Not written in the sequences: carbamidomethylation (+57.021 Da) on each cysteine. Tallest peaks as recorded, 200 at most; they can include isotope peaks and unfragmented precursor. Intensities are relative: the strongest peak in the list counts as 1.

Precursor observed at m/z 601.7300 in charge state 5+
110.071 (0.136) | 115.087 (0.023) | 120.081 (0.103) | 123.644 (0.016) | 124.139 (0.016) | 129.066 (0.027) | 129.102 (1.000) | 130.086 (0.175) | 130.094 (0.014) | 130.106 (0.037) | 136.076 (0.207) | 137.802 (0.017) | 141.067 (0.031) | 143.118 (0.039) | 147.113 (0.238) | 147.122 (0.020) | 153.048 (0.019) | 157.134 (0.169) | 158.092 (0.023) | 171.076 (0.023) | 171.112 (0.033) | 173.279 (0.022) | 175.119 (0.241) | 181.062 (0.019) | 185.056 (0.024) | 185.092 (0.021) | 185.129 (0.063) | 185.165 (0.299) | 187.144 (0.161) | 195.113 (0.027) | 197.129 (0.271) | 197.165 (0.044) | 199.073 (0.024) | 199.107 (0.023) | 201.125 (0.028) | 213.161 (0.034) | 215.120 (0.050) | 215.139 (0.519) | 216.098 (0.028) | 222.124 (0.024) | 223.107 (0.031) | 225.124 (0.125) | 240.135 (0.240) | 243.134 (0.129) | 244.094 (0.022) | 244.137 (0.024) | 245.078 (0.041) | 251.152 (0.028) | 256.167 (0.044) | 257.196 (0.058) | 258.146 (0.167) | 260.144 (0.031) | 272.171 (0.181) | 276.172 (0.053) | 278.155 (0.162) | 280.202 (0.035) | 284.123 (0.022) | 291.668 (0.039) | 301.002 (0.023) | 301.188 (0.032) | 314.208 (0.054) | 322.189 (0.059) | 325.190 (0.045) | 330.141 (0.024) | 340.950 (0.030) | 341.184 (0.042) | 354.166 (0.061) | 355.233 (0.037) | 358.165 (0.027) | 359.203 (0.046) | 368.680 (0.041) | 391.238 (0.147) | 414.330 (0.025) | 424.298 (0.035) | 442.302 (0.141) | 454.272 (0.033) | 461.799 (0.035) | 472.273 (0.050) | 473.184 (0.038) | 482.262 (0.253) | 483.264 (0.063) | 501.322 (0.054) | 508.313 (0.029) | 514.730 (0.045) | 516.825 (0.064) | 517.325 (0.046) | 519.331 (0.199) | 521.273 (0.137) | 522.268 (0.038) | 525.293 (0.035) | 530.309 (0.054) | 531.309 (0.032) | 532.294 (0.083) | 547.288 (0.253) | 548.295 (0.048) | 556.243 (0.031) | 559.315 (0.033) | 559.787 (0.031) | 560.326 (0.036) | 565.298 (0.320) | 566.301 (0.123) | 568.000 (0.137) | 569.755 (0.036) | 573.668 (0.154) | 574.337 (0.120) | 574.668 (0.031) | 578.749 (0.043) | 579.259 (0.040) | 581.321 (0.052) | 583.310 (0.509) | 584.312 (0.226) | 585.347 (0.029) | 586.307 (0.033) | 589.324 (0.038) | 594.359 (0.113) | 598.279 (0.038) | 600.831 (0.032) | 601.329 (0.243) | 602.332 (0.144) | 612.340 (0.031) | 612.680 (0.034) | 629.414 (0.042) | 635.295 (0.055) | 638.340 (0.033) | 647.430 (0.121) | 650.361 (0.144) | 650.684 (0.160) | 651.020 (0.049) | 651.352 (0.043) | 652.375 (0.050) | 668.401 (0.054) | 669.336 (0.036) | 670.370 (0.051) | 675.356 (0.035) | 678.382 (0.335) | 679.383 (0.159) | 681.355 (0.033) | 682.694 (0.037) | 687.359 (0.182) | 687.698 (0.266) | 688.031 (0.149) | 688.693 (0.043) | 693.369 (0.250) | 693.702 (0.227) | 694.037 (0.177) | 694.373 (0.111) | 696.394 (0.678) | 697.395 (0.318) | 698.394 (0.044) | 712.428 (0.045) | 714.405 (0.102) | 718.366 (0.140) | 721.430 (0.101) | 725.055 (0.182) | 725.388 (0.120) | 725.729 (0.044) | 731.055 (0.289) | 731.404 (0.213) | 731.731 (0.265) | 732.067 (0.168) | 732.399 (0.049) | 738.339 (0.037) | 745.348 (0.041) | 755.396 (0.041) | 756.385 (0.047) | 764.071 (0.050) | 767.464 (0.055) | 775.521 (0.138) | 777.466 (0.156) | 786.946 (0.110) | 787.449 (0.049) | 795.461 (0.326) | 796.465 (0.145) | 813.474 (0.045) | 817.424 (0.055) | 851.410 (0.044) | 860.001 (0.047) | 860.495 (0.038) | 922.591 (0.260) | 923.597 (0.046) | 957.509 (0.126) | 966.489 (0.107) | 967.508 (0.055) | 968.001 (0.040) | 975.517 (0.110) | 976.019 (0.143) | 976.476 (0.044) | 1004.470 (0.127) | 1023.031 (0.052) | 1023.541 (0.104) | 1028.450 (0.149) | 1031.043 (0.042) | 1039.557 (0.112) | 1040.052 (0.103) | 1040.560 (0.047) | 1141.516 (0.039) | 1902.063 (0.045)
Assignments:
  147.113 y1 +K
  278.155 y2 +M
  391.238 y3 +L
  519.331 y4 +K
  647.430 y5 +K
  775.521 y6 +K
  922.591 y7 +F
  461.799 y7++
  594.359 y9++ +HQ
  860.001 y13++
  573.668 y13+++
  650.361 y15+++ +DD
  1039.557 y16++ +E
  693.369 y16+++
  731.055 y17+++ +I
  243.134 b2 +EL
  714.405 b6
  813.474 b7 +V
  129.102 y1-H2O
  130.086 y1-NH3
  260.144 y2-H2O
  501.322 y4-H2O
  1031.043 y16-NH3++
  225.124 b2-H2O
  354.166 b3-H2O
  482.262 b4-H2O
  583.310 b5-H2O
  696.394 b6-H2O
  795.461 b7-H2O
  215.139 a2
  314.208 int. TLV
  358.165 int. IED
  442.302 int. KTLV
  110.071 immonium H
  120.081 immonium F
  130.106 y1-H2O M+1
  244.137 b2 M+1
  483.264 b4-H2O M+1
  584.312 b5-H2O M+1
  693.702 y16+++ M+1
  694.037 y16+++ M+2
  694.373 y16+++ M+3
  697.395 b6-H2O M+1
  698.394 b6-H2O M+2
  796.465 b7-H2O M+1
  923.597 y7 M+1
  1040.052 y16++ M+1
  1040.560 y16++ M+2
Proposed sequence: ELEKTLVIEDDVRFEHQFKKKLMK as its M+1 isotope
Reliability: 85%
Competing matches: other (confidence 15%)
Molecular formula: C136H223N35O39S | Theoretical neutral mass: 3002.6263 Da | Protein match: Procollagen galactosyltransferase 2 (COLGALT2, Q8IYK4) | Location: 428-451 | Organism: Homo sapiens | Precursor neutral mass: 3003.614 Da (M+1 peak)

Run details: The sample comes from Homo sapiens. Digestion was done with trypsin. Fragmentation by HCD.